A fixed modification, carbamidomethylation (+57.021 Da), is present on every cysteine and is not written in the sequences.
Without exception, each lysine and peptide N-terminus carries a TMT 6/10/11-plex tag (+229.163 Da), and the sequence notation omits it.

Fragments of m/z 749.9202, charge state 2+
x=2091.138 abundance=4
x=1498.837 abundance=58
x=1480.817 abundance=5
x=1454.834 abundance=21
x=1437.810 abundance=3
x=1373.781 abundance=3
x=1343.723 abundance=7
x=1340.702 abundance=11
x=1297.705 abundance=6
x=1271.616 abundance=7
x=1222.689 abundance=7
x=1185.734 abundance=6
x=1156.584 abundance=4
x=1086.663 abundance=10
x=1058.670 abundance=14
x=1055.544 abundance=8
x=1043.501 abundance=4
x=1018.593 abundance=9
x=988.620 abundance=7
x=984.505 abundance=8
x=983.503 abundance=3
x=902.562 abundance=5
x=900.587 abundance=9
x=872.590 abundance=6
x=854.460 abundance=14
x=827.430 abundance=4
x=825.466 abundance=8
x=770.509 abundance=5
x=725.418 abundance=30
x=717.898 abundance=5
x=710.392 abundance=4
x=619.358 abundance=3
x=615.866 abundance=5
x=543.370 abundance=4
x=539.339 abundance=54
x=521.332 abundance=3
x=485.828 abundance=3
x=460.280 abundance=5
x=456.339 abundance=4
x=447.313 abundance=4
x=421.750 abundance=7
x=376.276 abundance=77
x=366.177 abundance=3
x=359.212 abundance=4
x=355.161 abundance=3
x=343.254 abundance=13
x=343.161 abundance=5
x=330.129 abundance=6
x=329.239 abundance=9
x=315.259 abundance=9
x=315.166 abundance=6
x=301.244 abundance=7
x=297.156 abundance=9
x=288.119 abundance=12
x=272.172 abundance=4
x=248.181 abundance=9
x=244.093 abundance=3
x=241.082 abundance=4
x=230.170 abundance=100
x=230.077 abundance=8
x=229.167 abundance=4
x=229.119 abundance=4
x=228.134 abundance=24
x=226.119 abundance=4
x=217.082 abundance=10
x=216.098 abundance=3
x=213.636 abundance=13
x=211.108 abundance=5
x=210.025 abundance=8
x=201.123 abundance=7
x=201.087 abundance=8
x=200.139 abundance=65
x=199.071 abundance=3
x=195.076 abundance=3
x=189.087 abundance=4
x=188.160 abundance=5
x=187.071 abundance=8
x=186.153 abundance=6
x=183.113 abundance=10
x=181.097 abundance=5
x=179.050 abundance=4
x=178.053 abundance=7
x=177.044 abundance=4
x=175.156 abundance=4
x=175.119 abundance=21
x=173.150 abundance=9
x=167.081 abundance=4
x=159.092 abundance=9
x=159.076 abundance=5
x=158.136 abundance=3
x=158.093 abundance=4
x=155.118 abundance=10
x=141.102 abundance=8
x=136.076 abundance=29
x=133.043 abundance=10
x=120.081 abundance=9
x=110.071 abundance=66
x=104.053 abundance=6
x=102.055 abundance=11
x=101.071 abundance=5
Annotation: 376.276 = y1, 539.339 = y2, 827.430 = y4, 1043.501 = y6, 1156.584 = y7, 343.254 = b1, 456.339 = b2, 543.370 = b3, 521.332 = y2-H2O, 315.259 = a1, 1498.837 = precursor, 101.071 = immonium Q, 102.055 = immonium E, 133.043 = immonium C(cam), 136.076 = immonium Y, 230.170 = tag ion
Candidates, best first:
#1 LLSECQYK | high
Modified residues: only the fixed ones
Elemental formula: C61[13C]8H113N13[15N]2O19S
Calculated mass: 1497.8267 Da
Explained intensity: 35%
Bonds covered: 6 of 7
From protein: U3 small nucleolar RNA-associated protein 6 homolog (UTP6, Q9NYH9)
Taxon: Homo sapiens

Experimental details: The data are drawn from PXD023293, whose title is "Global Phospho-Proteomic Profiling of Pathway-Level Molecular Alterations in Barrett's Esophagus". The sample analysed here came from Homo sapiens. Experimental condition: material: esophageal biopsy; multiplexed: Barrett's esophagus, paired adjacent normal and non-Barrett's control biopsies. Digested with trypsin. Mass spectrometer used: Q Exactive HF-X. The software merged each recognised isotope cluster into one peak at charge 1.